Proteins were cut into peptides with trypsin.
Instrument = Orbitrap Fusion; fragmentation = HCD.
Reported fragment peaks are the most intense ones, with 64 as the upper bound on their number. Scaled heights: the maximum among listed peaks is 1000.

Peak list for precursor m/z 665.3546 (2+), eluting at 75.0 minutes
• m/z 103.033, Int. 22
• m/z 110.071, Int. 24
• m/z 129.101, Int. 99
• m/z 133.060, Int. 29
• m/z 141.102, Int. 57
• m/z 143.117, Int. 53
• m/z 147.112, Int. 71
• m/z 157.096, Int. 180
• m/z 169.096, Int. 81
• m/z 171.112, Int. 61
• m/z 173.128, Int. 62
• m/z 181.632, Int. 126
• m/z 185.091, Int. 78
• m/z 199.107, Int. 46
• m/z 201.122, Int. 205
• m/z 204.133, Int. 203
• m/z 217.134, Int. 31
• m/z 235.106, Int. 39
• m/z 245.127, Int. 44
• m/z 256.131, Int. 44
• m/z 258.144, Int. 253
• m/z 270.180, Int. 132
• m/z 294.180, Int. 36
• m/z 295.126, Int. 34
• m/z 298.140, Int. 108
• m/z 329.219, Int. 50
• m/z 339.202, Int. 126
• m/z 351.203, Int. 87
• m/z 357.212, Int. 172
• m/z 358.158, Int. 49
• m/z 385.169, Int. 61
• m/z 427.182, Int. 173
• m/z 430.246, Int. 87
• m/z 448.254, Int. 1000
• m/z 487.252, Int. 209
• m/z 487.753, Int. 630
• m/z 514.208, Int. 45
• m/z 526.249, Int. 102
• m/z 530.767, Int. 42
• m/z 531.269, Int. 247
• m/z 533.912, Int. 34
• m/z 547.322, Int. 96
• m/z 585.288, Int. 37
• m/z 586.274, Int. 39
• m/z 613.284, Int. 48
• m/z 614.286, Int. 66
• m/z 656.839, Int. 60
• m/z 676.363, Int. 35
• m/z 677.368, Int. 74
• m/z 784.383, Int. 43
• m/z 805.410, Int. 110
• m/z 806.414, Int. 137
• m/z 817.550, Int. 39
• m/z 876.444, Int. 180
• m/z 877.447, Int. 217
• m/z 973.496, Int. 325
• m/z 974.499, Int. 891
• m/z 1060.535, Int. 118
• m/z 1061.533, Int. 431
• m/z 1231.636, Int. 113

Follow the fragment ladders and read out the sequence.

Precursor neutral mass is 1328.695 Da (m/z 665.3546, charge state 2+).

Starting from water plus a proton (19.018), the y series reads from the C-terminus:
y1 147.112: +128.094 = K
y2 204.133: +57.021 = G
y3 351.203: +147.070 = F
y4 448.254: +97.051 = P
y5 547.322: +99.068 = V
y6 676.363: +129.041 = E
y7 805.410: +129.047 = E
y8 876.444: +71.034 = A
y9 973.496: +97.052 = P
y10 1060.535: +87.039 = S
MH+ - last y ion: 269.17 = a gap that may be L/I + R (this step gives no order)

The b-ion series, read from the N-terminus, with a start of 1.007 (one proton):
b? 157.096: +156.089 = a gap that may be R, or G + V (this step gives no order)
b? 270.180: +113.084 = L/I
b? 357.212: +87.032 = S

Sequence with mass gaps: <gap 156.089>LSPAEEVPFGK. L stands for leucine or isoleucine, which have the same mass.

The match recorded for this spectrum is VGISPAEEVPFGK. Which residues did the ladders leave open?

VG weighs 156.090, for the gap of 156.089.
Whole peptide: calculated 1328.698 Da, measured 1328.695.

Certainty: confident, 99%
What each peak is:
  129.101 a2+
  147.112 y1+
  157.096 b2+
  204.133 y2+
  256.131 int. SPA
  258.144 int. GIS
  270.180 b3+
  298.140 int. PAE
  329.219 a4+
  339.202 b4-H2O+
  351.203 y3+
  357.212 b4+
  358.158 int. EEV
  385.169 int. SPAE
  427.182 int. PAEE
  430.246 y4-H2O+
  448.254 y4+
  487.252 y9++
  526.249 int. PAEEV
  530.767 y10++
  547.322 y5+
  656.839 parent-NH3++
  676.363 y6+
  805.410 y7+
  876.444 y8+
  973.496 y9+
  1060.535 y10+